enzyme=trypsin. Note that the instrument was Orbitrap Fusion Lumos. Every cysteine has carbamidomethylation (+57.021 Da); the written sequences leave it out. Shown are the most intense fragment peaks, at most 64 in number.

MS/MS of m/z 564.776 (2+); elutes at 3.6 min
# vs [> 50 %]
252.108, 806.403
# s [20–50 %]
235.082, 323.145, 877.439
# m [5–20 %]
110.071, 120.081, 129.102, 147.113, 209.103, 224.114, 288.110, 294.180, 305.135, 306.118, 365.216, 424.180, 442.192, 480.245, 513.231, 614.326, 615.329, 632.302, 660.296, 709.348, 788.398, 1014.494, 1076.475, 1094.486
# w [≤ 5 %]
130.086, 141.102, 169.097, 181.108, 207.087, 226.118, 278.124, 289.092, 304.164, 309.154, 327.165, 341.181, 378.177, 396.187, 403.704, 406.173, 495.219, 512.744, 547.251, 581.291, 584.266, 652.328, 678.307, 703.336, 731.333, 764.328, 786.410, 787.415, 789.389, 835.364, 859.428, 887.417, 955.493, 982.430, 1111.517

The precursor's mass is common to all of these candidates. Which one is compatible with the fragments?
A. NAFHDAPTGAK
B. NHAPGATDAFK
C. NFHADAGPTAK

Answer: B
Totals of matched b and y ions: 3 for A, 16 for B and 3 for C.

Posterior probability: 0.99
Fragment annotation: {"147.113": "y1", "294.180": "y2", "365.216": "y3", "480.245": "y4", "581.291": "y5", "652.328": "y6", "709.348": "y7", "806.403": "y8", "403.704": "y8^2", "877.439": "y9", "1014.494": "y10", "252.108": "b2", "323.145": "b3", "764.328": "b8", "835.364": "b9", "982.430": "b10", "129.102": "y1-18", "130.086": "y1-17", "788.398": "y8-18", "859.428": "y9-18", "235.082": "b2-17", "305.135": "b3-18", "306.118": "b3-17", "224.114": "a2", "141.102": "internal AP-28", "169.097": "internal AP", "181.108": "internal HA-28", "209.103": "internal HA", "226.118": "internal APG", "327.165": "internal PGAT", "442.192": "internal PGATD", "513.231": "internal PGATDA", "110.071": "Imm-H", "120.081": "Imm-F"}